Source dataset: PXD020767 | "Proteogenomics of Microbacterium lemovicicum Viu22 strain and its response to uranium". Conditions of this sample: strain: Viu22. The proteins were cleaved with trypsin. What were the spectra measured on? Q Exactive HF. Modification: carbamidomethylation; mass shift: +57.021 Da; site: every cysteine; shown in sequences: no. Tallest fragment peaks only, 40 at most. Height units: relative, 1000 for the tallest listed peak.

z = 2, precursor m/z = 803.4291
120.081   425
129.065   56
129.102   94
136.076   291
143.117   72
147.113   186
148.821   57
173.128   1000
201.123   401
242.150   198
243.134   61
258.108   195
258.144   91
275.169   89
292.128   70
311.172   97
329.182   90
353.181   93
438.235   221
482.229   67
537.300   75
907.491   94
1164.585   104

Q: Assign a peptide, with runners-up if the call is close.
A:
#1 SIAGLEQLQEVYQK | 0.99

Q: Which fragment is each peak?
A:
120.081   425 [?]
129.065   56 [int AG]
129.102   94 [y1-18]
136.076   291 [immonium Y]
143.117   72 [?]
147.113   186 [y1]
148.821   57 [?]
173.128   1000 [a2]
201.123   401 [b2]
242.150   198 [int QL]
243.134   61 [int LE]
258.108   195 [int EQ]
258.144   91 [y2-17]
275.169   89 [y2]
292.128   70 [int YQ]
311.172   97 [b4-18]
329.182   90 [b4]
353.181   93 [?]
438.235   221 [y3]
482.229   67 [?]
537.300   75 [y4]
907.491   94 [y7]
1164.585   104 [y9]

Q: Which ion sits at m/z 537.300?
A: Peak at m/z 537.300, assigned y4: the last 4 residues (VYQK), charge 1+.

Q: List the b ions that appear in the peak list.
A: b2 and b4.